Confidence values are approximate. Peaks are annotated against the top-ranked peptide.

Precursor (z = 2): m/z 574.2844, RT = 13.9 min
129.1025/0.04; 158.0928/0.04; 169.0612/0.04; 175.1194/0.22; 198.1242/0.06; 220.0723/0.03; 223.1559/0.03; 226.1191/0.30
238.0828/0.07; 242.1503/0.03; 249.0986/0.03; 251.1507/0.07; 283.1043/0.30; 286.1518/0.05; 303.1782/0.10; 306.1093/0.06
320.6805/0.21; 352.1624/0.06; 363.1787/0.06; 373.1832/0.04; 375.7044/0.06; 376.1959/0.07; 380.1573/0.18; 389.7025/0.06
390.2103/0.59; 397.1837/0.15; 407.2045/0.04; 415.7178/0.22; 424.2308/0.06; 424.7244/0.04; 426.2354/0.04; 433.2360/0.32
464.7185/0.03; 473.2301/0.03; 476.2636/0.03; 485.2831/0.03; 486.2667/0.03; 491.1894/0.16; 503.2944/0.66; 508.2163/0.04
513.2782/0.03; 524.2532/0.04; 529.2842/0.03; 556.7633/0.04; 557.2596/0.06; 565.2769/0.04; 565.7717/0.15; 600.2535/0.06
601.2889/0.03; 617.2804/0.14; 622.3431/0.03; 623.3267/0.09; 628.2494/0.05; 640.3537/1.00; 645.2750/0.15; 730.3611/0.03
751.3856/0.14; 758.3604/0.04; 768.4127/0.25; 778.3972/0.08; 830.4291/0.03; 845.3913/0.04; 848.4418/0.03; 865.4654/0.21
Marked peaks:
175.12 y1 +R
303.18 y2 +Q
390.21 y3 +S
503.29 y4 +L
640.35 y5 +H
320.68 y5(2+)
768.41 y6 +Q
865.47 y7 +P
433.24 y7(2+)
169.06 b2 +[-17.0265]-QG
283.10 b3 +N
380.16 b4 +P
508.22 b5 +Q
645.28 b6 +H
758.36 b7 +L
845.39 b8 +S
158.09 y1-NH3
286.15 y2-NH3
373.18 y3-NH3
485.28 y4-H2O
486.27 y4-NH3
622.34 y5-H2O
623.33 y5-NH3
751.39 y6-NH3
375.70 y6-H2O(2+)
376.20 y6-NH3(2+)
848.44 y7-NH3
424.23 y7-H2O(2+)
424.72 y7-NH3(2+)
491.19 b5-NH3
628.25 b6-NH3
352.16 a4
617.28 a6
730.36 a7
565.28 precursor-H2O(2+)
565.77 precursor-NH3(2+)
198.12 internal PQ-CO
223.16 internal HL-CO
226.12 internal PQ
251.15 internal HL
363.18 internal PQH
397.18 internal GNPQ
476.26 internal PQHL
Proposed peptide: [-17.0265]-QGNPQHLSQR
Assignment confidence: 0.99
Chemical formula: C47H74N18O16; Calculated monoisotopic mass: 1146.5530 Da; Precursor error: +1.1 ppm; Explained intensity: 86%; Protein match: B-cell lymphoma/leukemia 11B (BCL11B, Q9C0K0); Position in protein: 6-15; Taxon: Homo sapiens; Residues the ladder does not order: Q1-G2

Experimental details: Sample from Homo sapiens. The sample: clinical group: histologically normal; time: adult; material: CD4+ T cells; extract: basic reversed-phase peptide fractionation; method: basic reversed-phase fractionation, LTQ Orbitrap Elite; fraction: 08. Digested with trypsin. Dissociation method: HCD.